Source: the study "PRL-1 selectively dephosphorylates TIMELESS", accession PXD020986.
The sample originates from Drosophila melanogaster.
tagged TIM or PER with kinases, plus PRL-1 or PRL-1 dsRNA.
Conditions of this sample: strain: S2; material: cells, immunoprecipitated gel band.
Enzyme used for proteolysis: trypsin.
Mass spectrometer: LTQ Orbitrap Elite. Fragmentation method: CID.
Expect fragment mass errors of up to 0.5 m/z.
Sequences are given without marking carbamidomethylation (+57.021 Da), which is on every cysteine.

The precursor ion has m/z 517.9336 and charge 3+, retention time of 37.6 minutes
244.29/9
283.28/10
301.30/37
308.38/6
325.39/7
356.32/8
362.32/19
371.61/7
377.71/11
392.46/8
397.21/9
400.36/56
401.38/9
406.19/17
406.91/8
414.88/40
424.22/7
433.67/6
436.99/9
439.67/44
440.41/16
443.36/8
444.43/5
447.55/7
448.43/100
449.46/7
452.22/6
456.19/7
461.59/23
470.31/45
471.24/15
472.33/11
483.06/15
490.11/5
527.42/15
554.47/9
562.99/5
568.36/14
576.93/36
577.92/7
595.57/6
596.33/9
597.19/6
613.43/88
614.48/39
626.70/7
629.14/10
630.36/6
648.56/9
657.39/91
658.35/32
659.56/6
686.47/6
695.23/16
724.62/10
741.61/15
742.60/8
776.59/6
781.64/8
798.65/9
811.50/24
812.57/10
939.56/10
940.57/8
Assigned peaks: 244.29 y2+; 301.30 y3+; 400.36 y4+; 613.43 y6+; 741.61 y7+; 798.65 y8+; 448.43 y9++; 695.23 y14++; 657.39 b6+; 377.71 b7++; 811.50 b8+; 406.19 b8++; 939.56 b9+; 470.31 b9++; 527.42 b10++; 576.93 b11++; 283.28 y3-H2O+; 443.36 a4+; 401.38 y4+ 13C; 614.48 y6+ 13C; 658.35 b6+ 13C; 742.60 y7+ 13C; 812.57 b8+ 13C
Sequence: YGLHGEPGQNVVGPK
How sure: 0.99
Calculated mass: 1550.7841 Da | Mass error: -3.3 ppm | Explained intensity: 62% | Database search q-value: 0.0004